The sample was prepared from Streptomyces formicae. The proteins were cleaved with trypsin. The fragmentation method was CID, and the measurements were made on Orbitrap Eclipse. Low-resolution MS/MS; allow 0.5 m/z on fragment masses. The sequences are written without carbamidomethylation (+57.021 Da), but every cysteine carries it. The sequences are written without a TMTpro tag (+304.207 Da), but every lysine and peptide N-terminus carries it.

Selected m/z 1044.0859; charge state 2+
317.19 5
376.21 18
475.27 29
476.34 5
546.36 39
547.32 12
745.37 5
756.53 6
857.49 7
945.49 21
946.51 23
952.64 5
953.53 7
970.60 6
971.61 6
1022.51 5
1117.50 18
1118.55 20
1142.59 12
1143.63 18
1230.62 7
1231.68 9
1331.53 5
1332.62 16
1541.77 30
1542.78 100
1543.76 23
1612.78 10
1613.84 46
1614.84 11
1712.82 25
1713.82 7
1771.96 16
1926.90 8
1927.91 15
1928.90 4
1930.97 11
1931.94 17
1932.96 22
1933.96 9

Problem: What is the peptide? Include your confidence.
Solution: AVAPLTIGDAETLVDAAR
How sure: 99%

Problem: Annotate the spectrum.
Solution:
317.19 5 y3
376.21 18 b1
475.27 29 b2
476.34 5 b2+i
546.36 39 b3
547.32 12 b3+i
745.37 5 y7
756.53 6 b5
857.49 7 b6
945.49 21 y9
946.51 23 ?
952.64 5 b7-18
953.53 7 b7-17
970.60 6 b7
971.61 6 ?
1022.51 5 ?
1117.50 18 y11
1118.55 20 ?
1142.59 12 b9
1143.63 18 ?
1230.62 7 y12
1231.68 9 ?
1331.53 5 y13
1332.62 16 ?
1541.77 30 y15
1542.78 100 ?
1543.76 23 ?
1612.78 10 y16
1613.84 46 ?
1614.84 11 ?
1712.82 25 ?
1713.82 7 ?
1771.96 16 ?
1926.90 8 ?
1927.91 15 ?
1928.90 4 ?
1930.97 11 ?
1931.94 17 ?
1932.96 22 ?
1933.96 9 ?